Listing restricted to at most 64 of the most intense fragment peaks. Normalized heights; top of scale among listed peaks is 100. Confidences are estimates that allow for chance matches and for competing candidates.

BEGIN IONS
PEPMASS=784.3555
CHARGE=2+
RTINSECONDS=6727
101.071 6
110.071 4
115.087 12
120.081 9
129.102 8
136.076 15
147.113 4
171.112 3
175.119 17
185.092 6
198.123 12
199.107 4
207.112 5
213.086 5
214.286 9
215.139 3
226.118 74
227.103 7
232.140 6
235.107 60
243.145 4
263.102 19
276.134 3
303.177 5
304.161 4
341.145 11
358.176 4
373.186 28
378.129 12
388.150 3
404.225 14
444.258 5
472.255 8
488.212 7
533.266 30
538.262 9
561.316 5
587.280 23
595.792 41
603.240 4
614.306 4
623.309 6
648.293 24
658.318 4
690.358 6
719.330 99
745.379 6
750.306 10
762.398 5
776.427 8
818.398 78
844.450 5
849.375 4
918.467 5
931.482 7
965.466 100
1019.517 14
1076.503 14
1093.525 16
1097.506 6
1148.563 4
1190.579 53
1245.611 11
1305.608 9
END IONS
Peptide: DFDPQFVADETAGR
P(correct): 0.99
Also possible: nothing close
Molecular formula: C68H98N18O25; Mass error: +0.9 ppm; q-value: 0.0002; Stretches of unproven order: D1-F2
Peaks accounted for:
ion	m/z
Imm-Q	101.071
Imm-F	120.081
internal VA	171.112
y1	175.119
internal DP-CO	185.092
internal PQ-CO	198.123
internal DP	213.086
internal PQ	226.118
y2	232.140
a2	235.107
b2	263.102
internal QF	276.134
y3	303.177
internal DPQ	341.145
internal PQF	373.186
b3	378.129
y4	404.225
internal PQFV	472.255
internal FDPQ	488.212
y5	533.266
y10-H2O^2+	538.262
y11-NH3^2+	587.280
y11^2+	595.792
b5	603.240
y6	648.293
internal PQFVAD	658.318
y7	719.330
b6	750.306
y8	818.398
b7	849.375
y9	965.466
y10-NH3	1076.503
y10	1093.525
y11	1190.579
y12	1305.608

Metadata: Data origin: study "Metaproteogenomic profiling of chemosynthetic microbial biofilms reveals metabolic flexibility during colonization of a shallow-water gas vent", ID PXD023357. Sample details: organism: microbial mat metagenome (Epsilon- and Gammaproteobacteria); material: filamentous microbial biofilm; setting: shallow-water marine gas vent, about 3 m depth; extract: total protein, Laemmli buffer and urea, in-gel trypsin digest; method: label-free nanoLC-MS/MS, C18, Q Exactive HF, data-dependent acquisition. Digestion of the proteins employed trypsin.